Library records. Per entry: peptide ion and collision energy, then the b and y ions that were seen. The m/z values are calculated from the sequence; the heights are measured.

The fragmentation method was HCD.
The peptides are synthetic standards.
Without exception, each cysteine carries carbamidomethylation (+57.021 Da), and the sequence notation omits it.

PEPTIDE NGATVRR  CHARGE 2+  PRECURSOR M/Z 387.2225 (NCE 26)
172.072 40 b2
175.119 100 y1
243.109 38 b3
301.690 9 y5(2+)
330.201 50 y6(2+)
331.220 9 y2
430.288 7 y3
531.336 31 y4
599.326 70 b6
602.373 9 y5
659.395 7 y6

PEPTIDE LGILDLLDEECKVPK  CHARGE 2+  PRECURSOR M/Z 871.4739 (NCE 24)
147.113 16 y1
244.166 100 y2
284.197 20 b3
343.234 11 y3
397.281 8 b4
512.308 21 b5
625.392 18 b6
631.360 8 y5
729.879 25 y12(2+)
738.476 6 b7
786.421 7 y13(2+)
814.932 22 y14(2+)
853.503 11 b8
889.445 15 y7
1004.472 26 y8
1117.556 25 y9
1230.640 9 y10
1345.667 15 y11
1399.714 9 b12
1498.782 67 b13

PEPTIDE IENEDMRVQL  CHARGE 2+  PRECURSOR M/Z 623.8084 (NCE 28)
132.102 4 y1
243.134 49 b2
260.160 4 y2
357.177 8 b3
359.229 2 y3
444.698 2 b7(2+)
486.219 3 b4
494.232 3 b8(2+)
502.745 5 y8(2+)
515.330 8 y4
558.261 5 b9(2+)
567.266 2 y9(2+)
601.246 1 b5
646.370 22 y5
761.397 31 y6
888.388 7 b7
890.440 20 y7
987.456 19 b8
1004.483 100 y8
1115.515 7 b9
1133.526 27 y9

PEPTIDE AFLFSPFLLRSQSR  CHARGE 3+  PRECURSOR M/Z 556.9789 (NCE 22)
175.119 1 y1
219.113 32 b2
332.197 13 b3
373.717 1 y6(2+)
479.265 2 b4
503.793 1 y8(2+)
552.320 17 y9(2+)
566.297 1 b5
595.836 40 y10(2+)
596.847 4 b10(2+)
669.370 97 y11(2+)
725.912 100 y12(2+)
799.446 2 y13(2+)

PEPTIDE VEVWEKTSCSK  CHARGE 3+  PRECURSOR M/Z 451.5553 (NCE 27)
147.113 3 y1
229.118 37 b2
234.145 5 y2
291.631 1 y5(2+)
328.187 3 b3
355.679 2 y6(2+)
394.175 3 y3
420.200 3 y7(2+)
480.245 1 b8(2+)
481.208 8 y4
513.240 61 y8(2+)
562.774 100 y9(2+)
582.255 22 y5
627.295 81 y10(2+)
643.309 1 b5
710.350 18 y6
839.393 26 y7
1025.472 10 y8

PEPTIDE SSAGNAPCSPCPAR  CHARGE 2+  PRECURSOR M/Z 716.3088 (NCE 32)
175.071 2 b2
175.119 3 y1
246.108 1 b3
246.156 1 y2
303.130 2 b4
343.209 6 y3
417.173 2 b5
472.707 16 y8(2+)
488.210 9 b6
503.239 2 y4
508.226 3 y9(2+)
585.263 1 b7
600.292 14 y5
629.277 1 y12(2+)
687.324 9 y6
745.293 1 b8
832.325 1 b9
847.355 7 y7
944.408 100 y8
1015.445 15 y9
1129.488 5 y10
1186.509 5 y11
1257.546 1 y12

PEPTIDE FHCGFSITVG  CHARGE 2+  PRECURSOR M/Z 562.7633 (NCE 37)
175.108 83 y2
285.135 100 b2
445.165 52 b3
475.713 18 b8(2+)
502.187 40 b4
649.255 53 b5
736.287 83 b6
849.371 24 b7

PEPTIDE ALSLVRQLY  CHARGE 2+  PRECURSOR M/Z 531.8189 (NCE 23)
182.081 30 y1
185.128 39 b2
272.160 14 b3
295.165 7 y2
384.740 14 b7(2+)
385.245 9 b4
396.242 1 y6(2+)
423.224 2 y3
439.758 14 y7(2+)
441.282 15 b8(2+)
484.313 5 b5
496.300 5 y8(2+)
579.325 23 y4
640.414 6 b6
678.393 36 y5
768.473 22 b7
791.477 17 y6
878.509 100 y7
881.557 32 b8
991.594 1 y8

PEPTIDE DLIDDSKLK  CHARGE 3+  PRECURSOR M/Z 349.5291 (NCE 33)
147.113 58 y1
194.650 1 y3(2+)
229.118 29 b2
238.166 27 y4(2+)
260.197 44 y2
295.679 9 y5(2+)
353.193 22 y6(2+)
388.292 13 y3
409.735 9 y7(2+)
475.324 40 y4
590.351 41 y5
705.378 100 y6
818.462 2 y7

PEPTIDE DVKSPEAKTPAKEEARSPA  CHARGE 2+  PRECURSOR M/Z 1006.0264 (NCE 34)
187.108 16 y2
215.103 6 b2
343.198 18 b3
430.230 47 b4
501.278 18 y5
527.282 7 b5
528.278 4 y10(2+)
630.321 12 y6
656.325 7 b6
678.367 15 y13(2+)
759.363 14 y7
791.410 57 b15(2+)
791.415 57 y15(2+)
834.931 55 y16(2+)
855.457 11 b8
869.460 9 b16(2+)
887.458 7 y8
898.979 25 y17(2+)
912.976 5 b17(2+)
948.513 27 y18(2+)
956.505 9 b9
1055.548 100 y10
1156.596 44 y11
1284.691 18 y12
1355.728 9 y13
1581.812 17 b15
1581.823 17 y15